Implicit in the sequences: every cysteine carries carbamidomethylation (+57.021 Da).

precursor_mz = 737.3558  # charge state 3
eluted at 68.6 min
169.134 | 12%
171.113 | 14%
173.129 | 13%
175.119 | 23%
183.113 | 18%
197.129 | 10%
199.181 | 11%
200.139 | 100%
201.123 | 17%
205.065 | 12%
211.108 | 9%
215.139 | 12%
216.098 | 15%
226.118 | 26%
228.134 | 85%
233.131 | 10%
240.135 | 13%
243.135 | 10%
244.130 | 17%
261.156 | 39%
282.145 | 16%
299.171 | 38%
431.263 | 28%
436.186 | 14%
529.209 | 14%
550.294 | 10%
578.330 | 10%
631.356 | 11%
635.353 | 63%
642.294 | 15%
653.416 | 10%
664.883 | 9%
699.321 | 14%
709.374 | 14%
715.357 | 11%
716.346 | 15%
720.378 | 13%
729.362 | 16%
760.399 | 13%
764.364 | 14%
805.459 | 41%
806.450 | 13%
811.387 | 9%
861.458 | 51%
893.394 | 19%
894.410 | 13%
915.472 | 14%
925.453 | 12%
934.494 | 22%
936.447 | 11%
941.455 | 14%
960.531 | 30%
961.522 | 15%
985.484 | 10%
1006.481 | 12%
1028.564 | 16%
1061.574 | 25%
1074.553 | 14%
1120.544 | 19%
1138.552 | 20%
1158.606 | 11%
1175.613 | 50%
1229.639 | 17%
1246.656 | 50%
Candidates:
1. GIGM(+15.99)GNIGPAGMGM(+15.99)EGIGFGINK | 50%
2. GIGM(+15.99)GNLGPAGMGM(+15.99)EGIGFGINK | 50%
I/L variants: identical fragment masses.
Ions assigned, taking the likeliest candidate: {"a3+": 200.139, "b3+": 228.134, "y6+": 635.353, "y8+": 805.459, "y2+": 261.156, "y4+": 431.263, "internal GPA": 226.118, "y9+": 934.494, "y11+": 1138.552, "y11-H2O+": 1120.544, "y2-NH3+": 244.130, "b7-NH3+": 642.294, "b8+": 716.346, "b6-NH3+": 529.209, "b11+": 941.455, "y11-CH4SO+": 1074.553, "y14++": 699.321, "b2+": 171.113, "internal GM(+15.99)": 205.065, "y5+": 578.330}
Likely interfering peptide: NLANTVTEEILEK [z=2] - b3+ 299.171, y7+ 861.458, y8+ 960.531, y9+ 1061.574, y10+ 1175.613, y11+ 1246.656

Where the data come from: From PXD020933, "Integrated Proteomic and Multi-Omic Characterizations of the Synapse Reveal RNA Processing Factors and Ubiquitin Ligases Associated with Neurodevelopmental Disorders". The study covers Homo sapiens and Mus musculus. The sample: strain: hiPSC-derived induced neurons; material: induced neurons; time: 3 weeks; extract: postsynaptic density fraction. The protease here was trypsin. The instrument was Q Exactive, and the fragmentation method was HCD.